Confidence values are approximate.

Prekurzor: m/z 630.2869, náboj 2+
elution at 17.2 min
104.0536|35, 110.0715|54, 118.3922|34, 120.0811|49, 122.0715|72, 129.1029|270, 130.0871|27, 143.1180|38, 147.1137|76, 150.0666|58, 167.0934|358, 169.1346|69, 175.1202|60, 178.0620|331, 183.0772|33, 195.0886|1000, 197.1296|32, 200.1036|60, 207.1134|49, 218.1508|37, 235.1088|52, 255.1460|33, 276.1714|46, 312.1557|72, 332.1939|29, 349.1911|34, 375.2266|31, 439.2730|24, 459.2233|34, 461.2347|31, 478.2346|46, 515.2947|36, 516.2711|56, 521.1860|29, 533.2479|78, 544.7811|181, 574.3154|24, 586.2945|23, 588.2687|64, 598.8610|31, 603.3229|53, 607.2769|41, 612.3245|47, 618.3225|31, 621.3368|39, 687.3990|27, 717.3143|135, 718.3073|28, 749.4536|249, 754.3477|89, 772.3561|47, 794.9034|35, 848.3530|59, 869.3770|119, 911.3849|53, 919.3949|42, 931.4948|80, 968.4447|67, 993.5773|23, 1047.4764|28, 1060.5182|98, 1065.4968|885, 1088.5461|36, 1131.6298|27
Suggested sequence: GHPVDFEEMAK [highly likely]
Theoretical neutral mass: 1258.5652 Da
Precursor error: -4.7 ppm
Share of listed intensity explained: 63%
Bonds covered: 9 of 10
Protein: Global transcriptional regulator CodY (codY, A0A8S0XCK3)
Observed mass: 1258.559 Da
Peptide ends: one end was not made by the enzyme
Peak labels:
104.0536|35 [imm M], 110.0715|54 [imm H], 118.3922|34 [unassigned], 120.0811|49 [imm F], 122.0715|72 [unassigned], 129.1029|270 [y1-18], 130.0871|27 [y1-17], 143.1180|38 [unassigned], 147.1137|76 [y1], 150.0666|58 [unassigned], 167.0934|358 [a2], 169.1346|69 [internal-PV-28], 175.1202|60 [unassigned], 178.0620|331 [unassigned], 183.0772|33 [unassigned], 195.0886|1000 [b2], 197.1296|32 [internal-PV], 200.1036|60 [unassigned], 207.1134|49 [unassigned], 218.1508|37 [y2], 235.1088|52 [unassigned], 255.1460|33 [unassigned], 276.1714|46 [unassigned], 312.1557|72 [internal-PVD], 332.1939|29 [unassigned], 349.1911|34 [y3], 375.2266|31 [unassigned], 439.2730|24 [unassigned], 459.2233|34 [internal-PVDF], 461.2347|31 [unassigned], 478.2346|46 [y4], 515.2947|36 [unassigned], 516.2711|56 [unassigned], 521.1860|29 [internal-DFEE], 533.2479|78 [y9^2], 544.7811|181 [unassigned], 574.3154|24 [unassigned], 586.2945|23 [unassigned], 588.2687|64 [internal-PVDFE], 598.8610|31 [unassigned], 603.3229|53 [unassigned], 607.2769|41 [y5], 612.3245|47 [unassigned], 618.3225|31 [unassigned], 621.3368|39 [unassigned], 687.3990|27 [unassigned], 717.3143|135 [internal-PVDFEE], 718.3073|28 [unassigned], 749.4536|249 [unassigned], 754.3477|89 [y6], 772.3561|47 [unassigned], 794.9034|35 [unassigned], 848.3530|59 [unassigned], 869.3770|119 [y7], 911.3849|53 [b8], 919.3949|42 [unassigned], 931.4948|80 [unassigned], 968.4447|67 [y8], 993.5773|23 [unassigned], 1047.4764|28 [y9-18], 1060.5182|98 [unassigned], 1065.4968|885 [y9], 1088.5461|36 [unassigned], 1131.6298|27 [unassigned]

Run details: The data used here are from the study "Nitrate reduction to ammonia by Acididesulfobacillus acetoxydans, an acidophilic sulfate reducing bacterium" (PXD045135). Organism: Acididesulfobacillus acetoxydans. Sample details: strain: DSM 29876; material: cells; medium: anoxic basal medium with glycerol and yeast extract; time: mid-exponential phase; treatment: nitrate as electron acceptor (20 mM nitrate). Peptides were produced with trypsin as the protease. Recorded with HCD fragmentation (instrument: Orbitrap Exploris 480).